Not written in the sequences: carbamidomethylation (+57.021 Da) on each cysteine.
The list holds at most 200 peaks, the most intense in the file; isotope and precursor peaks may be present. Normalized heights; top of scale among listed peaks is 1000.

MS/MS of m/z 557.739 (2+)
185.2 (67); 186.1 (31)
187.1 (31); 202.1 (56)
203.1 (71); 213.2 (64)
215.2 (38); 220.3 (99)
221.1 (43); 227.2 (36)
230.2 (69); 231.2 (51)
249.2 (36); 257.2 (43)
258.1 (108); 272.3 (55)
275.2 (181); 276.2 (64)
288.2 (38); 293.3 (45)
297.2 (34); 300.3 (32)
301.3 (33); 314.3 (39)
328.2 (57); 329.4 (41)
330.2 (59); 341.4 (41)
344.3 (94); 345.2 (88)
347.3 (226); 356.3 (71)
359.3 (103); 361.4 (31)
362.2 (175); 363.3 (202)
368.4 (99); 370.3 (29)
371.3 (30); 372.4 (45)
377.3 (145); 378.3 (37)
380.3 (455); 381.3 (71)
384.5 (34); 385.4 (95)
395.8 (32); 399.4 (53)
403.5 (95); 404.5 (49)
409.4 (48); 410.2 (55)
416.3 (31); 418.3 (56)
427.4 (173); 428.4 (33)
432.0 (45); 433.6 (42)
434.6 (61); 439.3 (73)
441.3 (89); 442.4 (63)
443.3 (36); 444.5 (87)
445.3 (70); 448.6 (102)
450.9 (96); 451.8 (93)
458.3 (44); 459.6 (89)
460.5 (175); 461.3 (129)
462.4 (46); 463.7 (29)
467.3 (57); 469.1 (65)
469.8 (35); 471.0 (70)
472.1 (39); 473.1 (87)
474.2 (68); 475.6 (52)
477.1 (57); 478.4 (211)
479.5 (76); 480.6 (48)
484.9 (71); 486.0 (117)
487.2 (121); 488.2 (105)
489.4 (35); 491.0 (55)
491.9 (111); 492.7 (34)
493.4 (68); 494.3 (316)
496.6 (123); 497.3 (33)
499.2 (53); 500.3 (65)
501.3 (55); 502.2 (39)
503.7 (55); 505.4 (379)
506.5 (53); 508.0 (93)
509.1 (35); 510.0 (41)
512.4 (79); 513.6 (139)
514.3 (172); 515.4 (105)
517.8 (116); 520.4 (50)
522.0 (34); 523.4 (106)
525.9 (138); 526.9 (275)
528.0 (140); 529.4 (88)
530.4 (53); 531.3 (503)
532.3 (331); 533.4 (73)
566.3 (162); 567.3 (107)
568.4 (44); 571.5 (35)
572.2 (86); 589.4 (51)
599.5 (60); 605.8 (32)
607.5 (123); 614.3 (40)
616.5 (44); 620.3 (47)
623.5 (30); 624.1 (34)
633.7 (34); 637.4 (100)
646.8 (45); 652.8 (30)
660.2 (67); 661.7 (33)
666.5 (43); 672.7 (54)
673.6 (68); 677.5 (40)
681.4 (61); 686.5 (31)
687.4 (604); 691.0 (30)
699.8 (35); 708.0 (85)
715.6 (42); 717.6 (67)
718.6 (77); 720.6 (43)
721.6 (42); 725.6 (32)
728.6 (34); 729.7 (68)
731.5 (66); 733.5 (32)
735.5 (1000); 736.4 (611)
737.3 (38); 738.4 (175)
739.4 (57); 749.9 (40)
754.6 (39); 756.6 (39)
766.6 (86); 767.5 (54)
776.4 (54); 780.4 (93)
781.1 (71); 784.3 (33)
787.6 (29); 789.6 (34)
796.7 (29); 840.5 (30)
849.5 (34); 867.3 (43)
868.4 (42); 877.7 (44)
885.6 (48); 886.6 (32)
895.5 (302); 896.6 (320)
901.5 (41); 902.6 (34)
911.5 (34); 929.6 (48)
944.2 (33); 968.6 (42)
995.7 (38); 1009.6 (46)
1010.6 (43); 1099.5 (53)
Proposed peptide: KTFTAWCNS (99%)
Calculated monoisotopic mass: 1113.4913 Da; Backbone bonds with an ion: 7 of 8; Measured neutral mass: 1113.463 Da; Order not fixed by the main ion series: K1-T2
What each peak is:
213.2 b2-NH3
220.3 y2
230.2 b2
359.3 b3-H2O
362.2 y3-H2O
377.3 b3
378.3 b3 iso1
380.3 y3
381.3 y3 iso1
478.4 b4
479.5 b4 iso1
505.4 b8^2
531.3 b5-H2O
566.3 y4
637.4 y5
735.5 b6
736.4 b6 iso1
738.4 y6
739.4 y6 iso1
895.5 b7
1009.6 b8

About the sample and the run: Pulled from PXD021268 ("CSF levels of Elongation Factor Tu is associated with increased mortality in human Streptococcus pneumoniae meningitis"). The sample derives from Homo sapiens. Conditions of this sample: material: cerebrospinal fluid; clinical group: pneumococcal meningitis; time: hospital admission, before antibiotics. The proteins had been digested by trypsin. MS instrument: LTQ Orbitrap | fragmentation: CID. Low-resolution MS/MS; allow 0.5 m/z on fragment masses.